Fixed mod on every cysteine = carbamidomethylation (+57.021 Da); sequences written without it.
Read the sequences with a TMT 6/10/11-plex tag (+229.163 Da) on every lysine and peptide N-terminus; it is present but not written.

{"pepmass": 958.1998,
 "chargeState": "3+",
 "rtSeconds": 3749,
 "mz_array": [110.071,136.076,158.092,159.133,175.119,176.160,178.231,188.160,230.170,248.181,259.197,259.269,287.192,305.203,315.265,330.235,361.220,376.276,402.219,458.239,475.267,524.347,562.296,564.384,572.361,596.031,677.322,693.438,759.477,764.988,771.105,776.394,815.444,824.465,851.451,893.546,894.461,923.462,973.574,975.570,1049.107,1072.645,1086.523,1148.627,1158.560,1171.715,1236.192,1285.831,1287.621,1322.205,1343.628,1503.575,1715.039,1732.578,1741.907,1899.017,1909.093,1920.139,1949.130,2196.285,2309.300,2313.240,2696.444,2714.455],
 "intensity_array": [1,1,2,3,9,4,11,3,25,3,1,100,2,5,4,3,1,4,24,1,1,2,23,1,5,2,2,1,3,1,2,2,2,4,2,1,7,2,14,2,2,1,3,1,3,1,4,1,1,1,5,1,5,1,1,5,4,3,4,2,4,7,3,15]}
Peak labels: Y immonium 136.076 | y1-NH3 158.092 | y1 175.119 | whole tag 230.170 | a1 259.197 | b1 287.192 | y3 361.220 | b2 402.219 | y4-NH3 458.239 | y4 475.267 | y5 562.296 | int. N(+0.98)KV 572.361 | y6 677.322 | b3 759.477 | b8²⁺ 764.988 | y7 776.394 | b11²⁺ 893.546 | y8 923.462 | b5 973.574 | b6 1072.645 | y9 1086.523 | b7 1171.715 | y12 1343.628 | b10 1715.039 | y15 1899.017 | b12 1949.130
Proposed peptide: GN(+0.98)KVDVVKGEAYFVDSNSVR with an M+1 precursor
Estimated probability: 0.90
Formula: C119[13C]12H210N29[15N]3O39 | Bond coverage: 16 of 19 | Protein match: Dihydrolipoyl dehydrogenase (pdhD, P21880) | Precursor neutral mass: 2871.578 Da (M+1 peak) | Order taken from the database: V4-D5, G9-E10, S18-V19

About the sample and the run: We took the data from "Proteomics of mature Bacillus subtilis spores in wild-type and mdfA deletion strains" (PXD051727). Taxonomy: Bacillus subtilis PY79. Sample details: strain: PY79; material: mature spores; extract: high pH reversed-phase peptide fraction; fraction: 4. The digestion used trypsin. These spectra were measured on Orbitrap Fusion.